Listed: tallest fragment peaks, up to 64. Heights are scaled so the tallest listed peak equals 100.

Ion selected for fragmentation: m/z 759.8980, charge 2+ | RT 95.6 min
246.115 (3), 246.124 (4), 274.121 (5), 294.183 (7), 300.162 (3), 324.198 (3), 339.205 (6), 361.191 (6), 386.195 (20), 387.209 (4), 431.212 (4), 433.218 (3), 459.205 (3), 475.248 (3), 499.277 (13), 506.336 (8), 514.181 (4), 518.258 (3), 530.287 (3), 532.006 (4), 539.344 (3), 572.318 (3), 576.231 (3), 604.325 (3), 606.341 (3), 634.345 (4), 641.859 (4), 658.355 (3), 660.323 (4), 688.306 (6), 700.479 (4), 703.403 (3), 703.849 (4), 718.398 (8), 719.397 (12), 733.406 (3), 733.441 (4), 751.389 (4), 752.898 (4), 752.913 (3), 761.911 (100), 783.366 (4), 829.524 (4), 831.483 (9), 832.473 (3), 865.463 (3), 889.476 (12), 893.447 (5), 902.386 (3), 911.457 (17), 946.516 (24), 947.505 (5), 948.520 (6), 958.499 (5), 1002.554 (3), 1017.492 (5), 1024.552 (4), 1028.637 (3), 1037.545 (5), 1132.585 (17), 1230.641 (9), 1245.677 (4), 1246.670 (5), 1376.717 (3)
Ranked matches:
1. LC[Carbamidomethyl]LWDITEDILK (prob. 0.90)
Molecular formula: C69H111N15O21S | Calculated monoisotopic mass: 1517.7800 Da | Share of listed intensity explained: 20% | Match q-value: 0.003 | Measured neutral mass: 1517.781 Da
Ions assigned: 246.124 = a2; 274.121 = b2; 387.209 = b3; 688.306 = b5; 718.398 = y6; 751.389 = p-NH3²⁺; 831.483 = y7; 946.516 = y8; 1132.585 = y9; 1245.677 = y10; 1246.670 = y10 isotope

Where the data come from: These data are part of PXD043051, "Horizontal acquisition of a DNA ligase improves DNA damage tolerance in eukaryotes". Sample origin: Adineta vaga. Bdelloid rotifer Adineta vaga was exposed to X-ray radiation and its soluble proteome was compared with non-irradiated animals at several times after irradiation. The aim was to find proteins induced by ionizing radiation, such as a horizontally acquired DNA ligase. Sample conditions: material: whole animal soluble protein extract. Proteins were digested with trypsin. These spectra were measured on timsTOF Pro.